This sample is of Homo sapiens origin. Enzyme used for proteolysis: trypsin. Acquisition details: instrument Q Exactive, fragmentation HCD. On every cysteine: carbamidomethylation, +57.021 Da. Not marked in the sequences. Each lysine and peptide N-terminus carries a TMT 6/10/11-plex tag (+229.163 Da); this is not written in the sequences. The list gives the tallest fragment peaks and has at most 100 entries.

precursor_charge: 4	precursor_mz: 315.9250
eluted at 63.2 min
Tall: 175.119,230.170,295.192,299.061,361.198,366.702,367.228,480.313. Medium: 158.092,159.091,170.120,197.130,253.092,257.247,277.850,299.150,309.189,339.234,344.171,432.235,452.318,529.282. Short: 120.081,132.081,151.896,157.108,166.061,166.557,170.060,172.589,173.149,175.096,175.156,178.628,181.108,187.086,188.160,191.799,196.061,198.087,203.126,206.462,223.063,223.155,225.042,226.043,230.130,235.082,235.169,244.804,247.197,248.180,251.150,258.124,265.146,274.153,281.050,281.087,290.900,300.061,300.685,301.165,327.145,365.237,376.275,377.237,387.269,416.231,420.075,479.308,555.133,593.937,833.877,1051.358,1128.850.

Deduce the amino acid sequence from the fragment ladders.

Precursor m/z 315.9250, charge 4+, neutral mass 1259.671 Da.

Reading the y ions from the C-terminus, with water plus a proton (19.018) as the start:
y1 175.119: +156.101 = R
y2 361.198: +186.079 = W
y3 432.235: +71.037 = A
y4 529.282: +97.047 = P
MH+ minus the last y ion: 731.40 = residues left unassigned

Series: b; read from: N-terminus; start: a proton (1.007):
b1 367.228: +366.221 = H with the terminal +229.16
b2 480.313: +113.085 = L/I

Across the two ladders, b 480.313 to the complement of y 529.282: 252.09 = a mass that would fit D + H

So far the sequence reads HL[252.09]PAWR, with masses in place of the unread parts. Any L could be I.

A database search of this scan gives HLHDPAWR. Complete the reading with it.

HD weighs 252.086, for the gap of 252.09.
Whole peptide: calculated 1259.673 Da, measured 1259.671.

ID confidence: 99%
Fragment assignments: 175.119 -> y1, 361.198 -> y2, 432.235 -> y3, 529.282 -> y4, 265.146 -> y4++, 367.228 -> b1, 480.313 -> b2, 309.189 -> b3++, 206.462 -> b3+++, 366.702 -> b4++, 244.804 -> b4+++, 157.108 -> y1-H2O, 158.092 -> y1-NH3, 344.171 -> y2-NH3, 172.589 -> y2-NH3++, 339.234 -> a1, 452.318 -> a2, 223.155 -> int LH-CO, 230.130 -> int AW-CO, 251.150 -> int LH, 253.092 -> int HD, 258.124 -> int AW, 159.091 -> immonium W, 230.170 -> intact tag